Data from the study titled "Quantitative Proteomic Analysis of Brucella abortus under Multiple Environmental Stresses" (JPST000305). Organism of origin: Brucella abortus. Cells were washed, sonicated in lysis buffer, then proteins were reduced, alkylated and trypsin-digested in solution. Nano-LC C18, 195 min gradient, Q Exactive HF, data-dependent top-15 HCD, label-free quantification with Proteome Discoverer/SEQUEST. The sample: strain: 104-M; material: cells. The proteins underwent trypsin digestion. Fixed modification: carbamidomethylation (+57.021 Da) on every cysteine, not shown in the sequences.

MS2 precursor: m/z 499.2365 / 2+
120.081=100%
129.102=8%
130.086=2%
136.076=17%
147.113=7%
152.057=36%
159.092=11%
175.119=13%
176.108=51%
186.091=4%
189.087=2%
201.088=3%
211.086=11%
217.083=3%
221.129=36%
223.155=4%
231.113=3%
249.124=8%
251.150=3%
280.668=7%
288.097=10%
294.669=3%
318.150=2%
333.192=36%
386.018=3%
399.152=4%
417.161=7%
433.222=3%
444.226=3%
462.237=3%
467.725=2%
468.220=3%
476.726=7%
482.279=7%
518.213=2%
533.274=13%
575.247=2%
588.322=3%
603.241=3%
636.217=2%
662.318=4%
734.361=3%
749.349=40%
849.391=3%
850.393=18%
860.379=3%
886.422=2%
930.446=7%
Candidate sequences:
* FTSEAEWK (99%)
Chemical formula: C46H64N10O15
Theoretical neutral mass: 996.4553 Da
Precursor error: +3.2 ppm
Explained intensity: 59%
Bond coverage: 7 of 7
Protein: LPS-assembly protein LptD (lptD, Q57E55)
Taxon: Brucella abortus
Peak assignments: 120.081 F immonium; 129.102 y(1)-H2O; 130.086 y(1)-NH3; 147.113 y(1); 159.092 W immonium; 189.087 int TS; 201.088 int EA; 217.083 int SE; 221.129 a(2); 231.113 b(2)-H2O; 249.124 b(2); 318.150 b(3)-H2O; 333.192 y(2); 417.161 int SEAE; 444.226 y(3)-H2O; 462.237 y(3); 533.274 y(4); 662.318 y(5); 749.349 y(6); 850.393 y(7)